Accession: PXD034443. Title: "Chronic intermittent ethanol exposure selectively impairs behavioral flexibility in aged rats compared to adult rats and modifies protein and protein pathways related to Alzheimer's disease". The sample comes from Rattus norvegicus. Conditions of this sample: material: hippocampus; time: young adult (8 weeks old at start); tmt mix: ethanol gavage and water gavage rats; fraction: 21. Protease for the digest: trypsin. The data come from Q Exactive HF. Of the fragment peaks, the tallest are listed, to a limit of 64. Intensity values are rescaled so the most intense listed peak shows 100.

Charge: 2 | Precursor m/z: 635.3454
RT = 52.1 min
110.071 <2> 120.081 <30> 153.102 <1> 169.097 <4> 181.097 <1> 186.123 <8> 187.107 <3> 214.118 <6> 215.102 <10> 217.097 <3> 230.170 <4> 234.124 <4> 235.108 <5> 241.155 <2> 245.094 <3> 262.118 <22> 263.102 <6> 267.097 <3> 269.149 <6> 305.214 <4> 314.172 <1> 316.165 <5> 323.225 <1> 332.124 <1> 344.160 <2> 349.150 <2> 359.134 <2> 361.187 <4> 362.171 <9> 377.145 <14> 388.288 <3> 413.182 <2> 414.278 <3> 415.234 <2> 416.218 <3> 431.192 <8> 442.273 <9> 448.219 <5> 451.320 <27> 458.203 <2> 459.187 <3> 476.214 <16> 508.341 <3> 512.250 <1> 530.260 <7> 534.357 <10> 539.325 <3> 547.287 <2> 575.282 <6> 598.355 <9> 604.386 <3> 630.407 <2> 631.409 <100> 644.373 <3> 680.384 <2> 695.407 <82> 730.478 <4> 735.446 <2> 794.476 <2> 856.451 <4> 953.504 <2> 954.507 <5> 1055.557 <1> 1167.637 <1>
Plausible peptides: {"VDFNVPM[Oxidation]K[TMTpro]": "99%"}
Molecular formula: C51[13C]7H93N11[15N]2O16S; Bonds covered: 6 of 7
Peak labels: imm. F 120.081, a2 187.107, b2 215.102, tag ion 305.214, b3-H2O 344.160, internal-FNV 361.187, b3 362.171, internal-DFN 377.145, a4 448.219, y1 451.320, b4-H2O 458.203, b4-NH3 459.187, b4 476.214, y2-CH4SO 534.357, a5 547.287, b5 575.282, y2 598.355, y3-CH4SO 631.409, y3 695.407, y4-CH4SO 730.478, y4 794.476